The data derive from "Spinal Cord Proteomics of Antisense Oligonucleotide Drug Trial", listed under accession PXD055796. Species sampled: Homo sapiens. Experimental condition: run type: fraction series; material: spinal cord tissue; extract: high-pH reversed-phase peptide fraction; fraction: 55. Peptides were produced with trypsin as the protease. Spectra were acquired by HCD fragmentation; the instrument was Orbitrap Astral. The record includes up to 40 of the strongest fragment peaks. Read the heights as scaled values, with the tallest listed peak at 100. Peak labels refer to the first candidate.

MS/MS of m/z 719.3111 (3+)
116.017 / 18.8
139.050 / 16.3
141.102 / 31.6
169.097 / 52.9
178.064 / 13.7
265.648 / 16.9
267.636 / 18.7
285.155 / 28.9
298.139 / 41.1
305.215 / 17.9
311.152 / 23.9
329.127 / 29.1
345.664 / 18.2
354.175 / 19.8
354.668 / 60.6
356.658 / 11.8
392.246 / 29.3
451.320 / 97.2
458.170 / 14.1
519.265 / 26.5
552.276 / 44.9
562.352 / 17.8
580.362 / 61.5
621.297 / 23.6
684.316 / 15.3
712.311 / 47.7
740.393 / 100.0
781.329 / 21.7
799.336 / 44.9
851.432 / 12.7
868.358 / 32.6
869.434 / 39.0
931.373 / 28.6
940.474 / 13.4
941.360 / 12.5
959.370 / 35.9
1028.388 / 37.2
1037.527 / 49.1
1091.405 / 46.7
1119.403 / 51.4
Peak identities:
141.102: PA-CO internal
169.097: PA internal
298.139: PAE internal
305.215: whole tag
329.127: C[+57.0215]PA internal
392.246: b1
451.320: y1
458.170: C[+57.0215]PAE internal
519.265: y6 2+
552.276: b2
562.352: y2-H2O
580.362: y2
684.316: a3
712.311: b3
740.393: y3
781.329: b4-H2O
799.336: b4
851.432: y4-H2O
869.434: y4
931.373: a5
940.474: y5
941.360: b5-H2O
959.370: b5
1037.527: y6
1091.405: a6
1119.403: b6
Suggested sequence: [+304.2071]-SC[+57.0215]C[+57.0215]SC[+57.0215]C[+57.0215]PAEC[+57.0215]EK[+304.2071] [99%]
Formula: C71[13C]14H140N20[15N]4O30S5; Share of listed intensity explained: 74%; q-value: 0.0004; Organism: Homo sapiens; Observed mass: 2154.911 Da; Order not fixed by the main ion series: none